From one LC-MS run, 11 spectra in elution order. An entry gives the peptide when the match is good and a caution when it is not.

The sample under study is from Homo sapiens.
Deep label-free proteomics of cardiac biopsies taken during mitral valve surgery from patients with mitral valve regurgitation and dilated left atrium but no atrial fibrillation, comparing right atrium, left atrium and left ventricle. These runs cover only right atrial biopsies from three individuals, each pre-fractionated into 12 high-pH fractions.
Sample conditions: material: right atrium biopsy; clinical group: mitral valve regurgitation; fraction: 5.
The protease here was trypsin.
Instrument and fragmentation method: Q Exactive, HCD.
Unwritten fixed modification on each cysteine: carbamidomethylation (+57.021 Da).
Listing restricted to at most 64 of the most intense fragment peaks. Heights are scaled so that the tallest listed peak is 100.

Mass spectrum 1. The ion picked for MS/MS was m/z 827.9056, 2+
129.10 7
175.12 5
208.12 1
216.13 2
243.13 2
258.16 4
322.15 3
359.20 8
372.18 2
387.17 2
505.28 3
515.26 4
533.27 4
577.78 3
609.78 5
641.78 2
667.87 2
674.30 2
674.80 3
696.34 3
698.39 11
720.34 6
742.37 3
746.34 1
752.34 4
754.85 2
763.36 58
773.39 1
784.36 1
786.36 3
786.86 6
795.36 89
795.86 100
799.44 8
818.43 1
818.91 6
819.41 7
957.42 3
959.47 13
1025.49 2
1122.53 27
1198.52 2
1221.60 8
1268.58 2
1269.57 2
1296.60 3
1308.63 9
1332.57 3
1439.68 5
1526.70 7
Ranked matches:
1. KSMSVYCTPNKPSR (confident)
Fragment assignments:
175.12 → y1
359.20 → y3
698.39 → y6
799.44 → y7
959.47 → y8
1122.53 → y9
1221.60 → y10
1308.63 → y11
1439.68 → y12
720.34 → y12++
1526.70 → y13
216.13 → b2
533.27 → b5
696.34 → b6
957.42 → b8
1296.60 → b11
754.85 → y13-H2O++
515.26 → b5-H2O
505.28 → a5

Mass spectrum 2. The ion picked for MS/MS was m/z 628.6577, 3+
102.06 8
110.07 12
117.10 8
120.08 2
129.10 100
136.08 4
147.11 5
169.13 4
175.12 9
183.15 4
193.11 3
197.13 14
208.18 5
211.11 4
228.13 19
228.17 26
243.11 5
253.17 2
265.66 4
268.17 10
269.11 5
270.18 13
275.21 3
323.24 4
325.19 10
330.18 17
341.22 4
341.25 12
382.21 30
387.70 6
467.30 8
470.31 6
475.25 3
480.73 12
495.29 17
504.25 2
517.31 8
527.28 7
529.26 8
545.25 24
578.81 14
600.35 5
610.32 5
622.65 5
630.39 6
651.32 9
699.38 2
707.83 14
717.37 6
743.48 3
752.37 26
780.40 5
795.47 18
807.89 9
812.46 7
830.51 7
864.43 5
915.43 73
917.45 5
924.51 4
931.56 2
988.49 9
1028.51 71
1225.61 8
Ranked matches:
1. LRSIPLDEGEDEAQRR (confident)
Fragment assignments:
175.12 → y1
265.66 → y4++
330.18 → y5++
387.70 → y6++
480.73 → y8++
545.25 → y9++
707.83 → y12++
807.89 → y14++
470.31 → b4
795.47 → b7
924.51 → b8
1225.61 → b11
253.17 → b2-NH3
622.65 → precursor-H2O+++
102.06 → imm(E)
Looks chimeric with: VKIYTFNQSR, 2+, precursor 628.34. Ions: b2 228.17, b3 341.25, y4 504.25, y5 651.32, y6 752.37, y7 915.43, y8 1028.51

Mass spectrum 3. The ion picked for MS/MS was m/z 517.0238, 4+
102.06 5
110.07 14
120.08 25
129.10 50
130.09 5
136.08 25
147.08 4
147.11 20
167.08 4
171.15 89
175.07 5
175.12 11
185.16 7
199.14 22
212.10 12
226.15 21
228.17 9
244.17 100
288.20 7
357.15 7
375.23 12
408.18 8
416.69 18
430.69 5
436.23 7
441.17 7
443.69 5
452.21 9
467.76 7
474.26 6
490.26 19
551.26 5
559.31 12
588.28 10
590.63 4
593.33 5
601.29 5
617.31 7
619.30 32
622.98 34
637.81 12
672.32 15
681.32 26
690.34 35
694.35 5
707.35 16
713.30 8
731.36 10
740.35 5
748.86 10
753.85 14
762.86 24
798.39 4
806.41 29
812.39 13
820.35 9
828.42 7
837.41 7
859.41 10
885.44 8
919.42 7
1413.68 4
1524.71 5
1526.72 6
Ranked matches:
1. VVPNNDKDRTYAVSYVPK (probable)
Fragment assignments:
147.11 → y1
244.17 → y2
593.33 → y5
828.42 → y14++
885.44 → y15++
590.63 → y15+++
622.98 → y16+++
199.14 → b2
129.10 → y1-H2O
130.09 → y1-NH3
226.15 → y2-H2O
171.15 → a2
441.17 → int. PNND
136.08 → imm(Y)

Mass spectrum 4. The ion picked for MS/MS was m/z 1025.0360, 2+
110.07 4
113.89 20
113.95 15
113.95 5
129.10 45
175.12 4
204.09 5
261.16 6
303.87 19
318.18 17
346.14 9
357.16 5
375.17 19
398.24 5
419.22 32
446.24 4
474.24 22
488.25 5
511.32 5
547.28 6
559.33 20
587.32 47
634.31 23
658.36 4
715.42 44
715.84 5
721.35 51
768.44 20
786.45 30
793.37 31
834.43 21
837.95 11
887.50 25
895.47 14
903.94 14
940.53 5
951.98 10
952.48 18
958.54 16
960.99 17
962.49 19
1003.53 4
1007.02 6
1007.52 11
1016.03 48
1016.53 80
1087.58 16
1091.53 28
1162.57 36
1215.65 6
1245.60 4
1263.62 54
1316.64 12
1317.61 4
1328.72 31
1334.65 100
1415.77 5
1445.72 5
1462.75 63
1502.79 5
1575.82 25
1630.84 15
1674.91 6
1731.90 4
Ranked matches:
1. KMDVLKATAEQISSQTGNK (confident)
Fragment assignments:
261.16 → y2
318.18 → y3
419.22 → y4
547.28 → y5
634.31 → y6
721.35 → y7
834.43 → y8
962.49 → y9
1091.53 → y10
1162.57 → y11
1263.62 → y12
1334.65 → y13
1462.75 → y14
1575.82 → y15
1674.91 → y16
837.95 → y16++
895.47 → y17++
960.99 → y18++
375.17 → b3
474.24 → b4
587.32 → b5
715.42 → b6
786.45 → b7
887.50 → b8
958.54 → b9
1087.58 → b10
1215.65 → b11
1328.72 → b12
1502.79 → b14
1630.84 → b15
1731.90 → b16
951.98 → b18++
129.10 → y1-H2O
1245.60 → y12-H2O
1316.64 → y13-H2O
1317.61 → y13-NH3
1445.72 → y14-NH3
952.48 → y18-NH3++
357.16 → b3-H2O
768.44 → b7-H2O
940.53 → b9-H2O
446.24 → a4
559.33 → a5
1016.03 → precursor-H2O++
1016.53 → precursor-NH3++
346.14 → int. MDV

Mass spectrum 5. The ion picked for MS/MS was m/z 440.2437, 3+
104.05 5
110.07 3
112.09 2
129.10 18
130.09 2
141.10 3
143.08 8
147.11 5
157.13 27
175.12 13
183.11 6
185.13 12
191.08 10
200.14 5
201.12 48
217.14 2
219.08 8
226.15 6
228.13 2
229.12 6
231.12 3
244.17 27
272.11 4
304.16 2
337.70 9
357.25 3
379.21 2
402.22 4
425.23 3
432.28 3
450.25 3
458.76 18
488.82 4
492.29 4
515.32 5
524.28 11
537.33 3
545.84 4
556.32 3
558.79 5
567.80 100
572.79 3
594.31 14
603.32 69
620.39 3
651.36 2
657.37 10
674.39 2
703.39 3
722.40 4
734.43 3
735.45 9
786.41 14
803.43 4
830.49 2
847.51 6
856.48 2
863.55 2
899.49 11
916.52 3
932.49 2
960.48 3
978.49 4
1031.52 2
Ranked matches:
1. LASMLETLRER (confident)
Fragment assignments:
175.12 → y1
304.16 → y2
674.39 → y5
337.70 → y5++
803.43 → y6
402.22 → y6++
916.52 → y7
458.76 → y7++
524.28 → y8++
567.80 → y9++
603.32 → y10++
185.13 → b2
556.32 → y4-NH3
657.37 → y5-NH3
786.41 → y6-NH3
899.49 → y7-NH3
450.25 → y7-NH3++
558.79 → y9-H2O++
594.31 → y10-H2O++
157.13 → a2
244.17 → a3
191.08 → int. SM-CO
219.08 → int. SM
104.05 → imm(M)
112.09 → imm(R-NH3)

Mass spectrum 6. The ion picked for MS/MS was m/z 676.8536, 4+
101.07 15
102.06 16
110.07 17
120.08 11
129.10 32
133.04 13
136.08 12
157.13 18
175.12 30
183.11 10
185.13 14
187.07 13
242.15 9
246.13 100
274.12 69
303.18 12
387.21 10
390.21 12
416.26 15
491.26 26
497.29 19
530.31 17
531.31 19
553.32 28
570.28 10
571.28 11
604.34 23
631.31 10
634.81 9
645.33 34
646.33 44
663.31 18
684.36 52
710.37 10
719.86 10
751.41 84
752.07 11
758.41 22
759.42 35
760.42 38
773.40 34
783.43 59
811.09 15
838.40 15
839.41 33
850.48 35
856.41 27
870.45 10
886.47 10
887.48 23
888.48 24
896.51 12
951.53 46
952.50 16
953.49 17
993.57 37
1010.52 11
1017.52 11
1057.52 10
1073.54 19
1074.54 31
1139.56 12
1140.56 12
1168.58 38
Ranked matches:
1. CIIPNERKAPGVM(+15.99)DNPLVMHQLR (probable)
Fragment assignments:
175.12 → y1
416.26 → y3
553.32 → y4
684.36 → y5
783.43 → y6
896.51 → y7
993.57 → y8
497.29 → y8++
773.40 → y20+++
811.09 → y21+++
274.12 → b2
387.21 → b3
856.41 → b15++
571.28 → b15+++
133.04 → a1
246.13 → a2
101.07 → imm(Q)
102.06 → imm(E)
110.07 → imm(H)

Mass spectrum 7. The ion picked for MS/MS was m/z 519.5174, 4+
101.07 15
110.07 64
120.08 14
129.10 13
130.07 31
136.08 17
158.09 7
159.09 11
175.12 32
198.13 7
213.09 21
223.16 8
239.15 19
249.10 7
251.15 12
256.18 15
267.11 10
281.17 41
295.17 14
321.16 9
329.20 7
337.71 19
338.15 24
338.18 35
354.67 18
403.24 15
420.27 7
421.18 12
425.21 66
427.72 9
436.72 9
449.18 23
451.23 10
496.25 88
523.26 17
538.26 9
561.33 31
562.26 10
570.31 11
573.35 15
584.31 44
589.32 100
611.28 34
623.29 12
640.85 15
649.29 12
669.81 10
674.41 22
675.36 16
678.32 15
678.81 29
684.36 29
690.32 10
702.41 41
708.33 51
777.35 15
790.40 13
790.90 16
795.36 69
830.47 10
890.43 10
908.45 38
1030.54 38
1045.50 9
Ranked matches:
1. VRFWLQAEHLSPDASYR (confident)
Fragment assignments:
175.12 → y1
338.18 → y2
425.21 → y3
496.25 → y4
611.28 → y5
708.33 → y6
354.67 → y6++
795.36 → y7
908.45 → y8
1045.50 → y9
523.26 → y9++
623.29 → y11++
256.18 → b2
403.24 → b3
589.32 → b4
295.17 → b4++
702.41 → b5
830.47 → b6
1030.54 → b8
584.31 → b9++
640.85 → b10++
684.36 → b11++
790.40 → b13++
158.09 → y1-NH3
321.16 → y2-NH3
690.32 → y6-H2O
777.35 → y7-H2O
890.43 → y8-H2O
678.32 → y12-H2O++
678.81 → y12-NH3++
239.15 → b2-NH3
120.08 → b2-NH3++
675.36 → b11-H2O++
561.33 → a4
674.41 → a5
213.09 → int. PD
223.16 → int. HL-CO
249.10 → int. EH-H2O
251.15 → int. HL
267.11 → int. EH
338.15 → int. AEH
451.23 → int. AEHL
101.07 → imm(Q)
110.07 → imm(H)
136.08 → imm(Y)
159.09 → imm(W)
790.90 → b13++ iso1

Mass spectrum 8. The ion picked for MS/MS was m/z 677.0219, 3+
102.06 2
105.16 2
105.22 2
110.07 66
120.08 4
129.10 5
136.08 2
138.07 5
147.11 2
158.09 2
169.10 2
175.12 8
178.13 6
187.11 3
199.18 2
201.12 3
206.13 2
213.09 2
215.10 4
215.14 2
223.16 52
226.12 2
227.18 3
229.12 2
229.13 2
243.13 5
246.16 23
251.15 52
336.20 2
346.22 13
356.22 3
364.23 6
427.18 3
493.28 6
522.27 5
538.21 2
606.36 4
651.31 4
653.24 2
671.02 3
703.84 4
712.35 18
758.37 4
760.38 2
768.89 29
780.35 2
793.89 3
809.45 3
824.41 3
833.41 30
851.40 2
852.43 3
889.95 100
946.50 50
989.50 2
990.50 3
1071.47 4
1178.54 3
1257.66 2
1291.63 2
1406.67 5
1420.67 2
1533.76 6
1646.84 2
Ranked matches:
1. HLIEIPVRYQEEFEAR (confident)
Fragment assignments:
175.12 → y1
246.16 → y2
522.27 → y4
651.31 → y5
780.35 → y6
1071.47 → y8
712.35 → y11++
768.89 → y12++
833.41 → y13++
889.95 → y14++
946.50 → y15++
251.15 → b2
364.23 → b3
493.28 → b4
606.36 → b5
158.09 → y1-NH3
229.13 → y2-NH3
1406.67 → y11-NH3
703.84 → y11-NH3++
760.38 → y12-NH3++
824.41 → y13-H2O++
346.22 → b3-H2O
223.16 → a2
671.02 → precursor-H2O+++
199.18 → int. LI-CO
215.14 → int. IE-CO
227.18 → int. LI
243.13 → int. IE
356.22 → int. LIE
102.06 → imm(E)
110.07 → imm(H)
120.08 → imm(F)
136.08 → imm(Y)

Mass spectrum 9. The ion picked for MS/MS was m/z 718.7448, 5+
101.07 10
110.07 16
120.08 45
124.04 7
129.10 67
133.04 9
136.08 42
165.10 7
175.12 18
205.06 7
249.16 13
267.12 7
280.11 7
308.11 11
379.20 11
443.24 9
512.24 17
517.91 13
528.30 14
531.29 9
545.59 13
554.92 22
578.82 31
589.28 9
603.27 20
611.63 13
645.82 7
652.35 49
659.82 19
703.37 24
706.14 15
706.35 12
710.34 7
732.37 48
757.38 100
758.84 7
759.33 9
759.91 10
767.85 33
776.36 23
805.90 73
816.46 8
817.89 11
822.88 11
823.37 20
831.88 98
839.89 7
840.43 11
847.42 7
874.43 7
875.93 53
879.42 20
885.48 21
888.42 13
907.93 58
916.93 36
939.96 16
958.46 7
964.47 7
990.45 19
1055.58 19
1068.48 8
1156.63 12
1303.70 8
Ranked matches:
1. KEGSTHNWQHITDQIGM(+15.99)FCFTGLKPEQVER (confident)
Fragment assignments:
175.12 → y1
531.29 → y4
757.38 → y6
379.20 → y6++
885.48 → y7
443.24 → y7++
1055.58 → y9
528.30 → y9++
1156.63 → y10
578.82 → y10++
1303.70 → y11
652.35 → y11++
732.37 → y12++
805.90 → y13++
879.42 → y14++
907.93 → y15++
964.47 → y16++
1068.48 → b9
603.27 → b10++
659.82 → b11++
710.34 → b12++
767.85 → b13++
512.24 → b13+++
831.88 → b14++
554.92 → b14+++
888.42 → b15++
916.93 → b16++
611.63 → b16+++
990.45 → b17++
847.42 → y14-CH4SO++
875.93 → y15-CH4SO++
758.84 → b13-H2O++
822.88 → b14-H2O++
823.37 → b14-NH3++
205.06 → int. GM(+15.99)
280.11 → int. FC-CO
308.11 → int. FC
101.07 → imm(Q)
110.07 → imm(H)
120.08 → imm(F)
133.04 → imm(C(cam))

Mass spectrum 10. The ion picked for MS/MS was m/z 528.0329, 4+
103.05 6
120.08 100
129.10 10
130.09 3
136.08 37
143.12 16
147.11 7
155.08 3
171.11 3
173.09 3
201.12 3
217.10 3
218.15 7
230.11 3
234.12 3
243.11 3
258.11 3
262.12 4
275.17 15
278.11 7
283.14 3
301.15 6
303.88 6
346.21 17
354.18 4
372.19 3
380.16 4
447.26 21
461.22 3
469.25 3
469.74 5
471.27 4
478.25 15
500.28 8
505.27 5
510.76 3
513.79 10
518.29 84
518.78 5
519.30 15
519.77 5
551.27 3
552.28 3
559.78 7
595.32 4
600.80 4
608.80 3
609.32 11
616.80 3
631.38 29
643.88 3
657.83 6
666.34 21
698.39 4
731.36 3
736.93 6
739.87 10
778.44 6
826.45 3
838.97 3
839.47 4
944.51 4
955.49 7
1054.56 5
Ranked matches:
1. RAKDINQEVYNFLATAGAK (confident)
Fragment assignments:
147.11 → y1
218.15 → y2
275.17 → y3
346.21 → y4
447.26 → y5
518.29 → y6
631.38 → y7
778.44 → y8
471.27 → b4
698.39 → b6
826.45 → b7
955.49 → b8
478.25 → b8++
1054.56 → b9
609.32 → b10++
666.34 → b11++
739.87 → b12++
129.10 → y1-H2O
130.09 → y1-NH3
201.12 → y2-NH3
500.28 → y6-H2O
469.25 → b8-H2O++
469.74 → b8-NH3++
518.78 → b9-H2O++
600.80 → b10-NH3++
657.83 → b11-NH3++
731.36 → b12-NH3++
155.08 → int. AT-H2O
173.09 → int. AT
230.11 → int. TAG
234.12 → int. NF-CO
243.11 → int. NQ
258.11 → int. QE
262.12 → int. NF
278.11 → int. YN
301.15 → int. ATAG
120.08 → imm(F)
136.08 → imm(Y)

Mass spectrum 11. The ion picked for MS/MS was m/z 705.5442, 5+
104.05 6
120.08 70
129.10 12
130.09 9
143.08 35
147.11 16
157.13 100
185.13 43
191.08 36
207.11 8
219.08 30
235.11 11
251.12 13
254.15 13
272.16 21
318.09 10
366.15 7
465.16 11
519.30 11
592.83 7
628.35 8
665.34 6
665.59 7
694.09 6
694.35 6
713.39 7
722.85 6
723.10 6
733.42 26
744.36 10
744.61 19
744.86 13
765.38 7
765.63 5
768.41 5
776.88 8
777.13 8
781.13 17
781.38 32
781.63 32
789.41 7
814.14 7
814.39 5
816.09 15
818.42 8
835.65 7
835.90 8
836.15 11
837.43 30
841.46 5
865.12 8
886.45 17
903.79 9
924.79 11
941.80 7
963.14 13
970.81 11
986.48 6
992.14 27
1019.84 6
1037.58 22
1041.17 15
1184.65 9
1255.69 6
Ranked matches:
1. ALSMFSDDFGSFM(+15.99)RPHSEPLAFPARPGGAGNIK (likely)
2. ALSM(+15.99)FSDDFGSFMRPHSEPLAFPARPGGAGNIK (unlikely)
The doubt is over which residue is modified.
Fragment assignments (first sequence):
147.11 → y1
713.39 → y8
1037.58 → y11
519.30 → y11++
1184.65 → y12
592.83 → y12++
1255.69 → y13
628.35 → y13++
733.42 → y15++
841.46 → y17++
789.41 → y22+++
818.42 → y23+++
837.43 → y24+++
886.45 → y25+++
924.79 → y26+++
963.14 → y27+++
992.14 → y28+++
1041.17 → y29+++
185.13 → b2
272.16 → b3
129.10 → y1-H2O
130.09 → y1-NH3
254.15 → b3-H2O
157.13 → a2
191.08 → int. SM-CO
207.11 → int. FS-CO
219.08 → int. SM
235.11 → int. FS
318.09 → int. SDD
366.15 → int. SMF
465.16 → int. FSDD
104.05 → imm(M)
120.08 → imm(F)